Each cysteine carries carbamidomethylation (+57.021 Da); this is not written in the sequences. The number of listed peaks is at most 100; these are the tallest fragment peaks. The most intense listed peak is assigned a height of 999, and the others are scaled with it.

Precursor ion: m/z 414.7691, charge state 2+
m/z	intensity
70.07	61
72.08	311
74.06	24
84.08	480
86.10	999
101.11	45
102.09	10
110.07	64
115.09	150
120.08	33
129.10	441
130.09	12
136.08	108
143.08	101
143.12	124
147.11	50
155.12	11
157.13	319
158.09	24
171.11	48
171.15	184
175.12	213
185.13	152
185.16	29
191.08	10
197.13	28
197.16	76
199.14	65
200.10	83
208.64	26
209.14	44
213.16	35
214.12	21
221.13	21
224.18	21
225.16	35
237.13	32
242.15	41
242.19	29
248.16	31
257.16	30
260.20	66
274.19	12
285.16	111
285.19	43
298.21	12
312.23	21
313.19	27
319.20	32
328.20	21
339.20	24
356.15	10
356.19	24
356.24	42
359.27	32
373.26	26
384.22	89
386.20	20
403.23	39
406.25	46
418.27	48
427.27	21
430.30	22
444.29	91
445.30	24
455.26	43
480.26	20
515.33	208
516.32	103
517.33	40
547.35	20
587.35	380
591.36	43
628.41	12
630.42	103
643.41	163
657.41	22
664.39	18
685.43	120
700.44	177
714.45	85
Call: KLALLDR
Est. probability: 0.98
PTMs: none
Formula: C37H69N11O10
Mass error: +0.9 ppm
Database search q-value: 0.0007
Species: Amycolatopsis mediterranei
Observed mass: 827.524 Da
Order taken from the database: A3-L4, L5-D6
Ion assignments:
84.08,immonium K-NH3
86.10,immonium L/I
101.11,a1
158.09,y1-NH3
175.12,y1
224.18,b2-H2O
225.16,b2-NH3
242.19,b2
298.21,internal-LAL
319.20,b6-NH3 2+
386.20,y3-NH3
403.23,y3
406.25,precursor-NH3 2+
587.35,y5
700.44,y6
Likely also present: AAGLAAVVR (2+, m/z 414.26): b2 143.08, b3 200.10, y2 274.19, b4 313.19, y3 373.26, b5 384.22, y4 444.29, b6 455.26, y5 515.33, y6 628.41, y7 685.43

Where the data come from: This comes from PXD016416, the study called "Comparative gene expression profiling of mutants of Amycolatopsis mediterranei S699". The sample was taken from Amycolatopsis mediterranei S699. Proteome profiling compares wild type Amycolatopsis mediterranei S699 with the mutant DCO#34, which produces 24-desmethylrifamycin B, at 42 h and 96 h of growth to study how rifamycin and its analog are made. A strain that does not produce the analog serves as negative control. Cells lysed in SDS/DTT buffer with heat-freeze cycles and bead beating, acetone/TCA precipitation, trypsin digestion (in-solution or in-gel), nanoLC C18 reversed-phase with data-dependent MS/MS on an Orbitrap. Sample details: material: cells. Digested with trypsin. What were the spectra measured on? Q Exactive.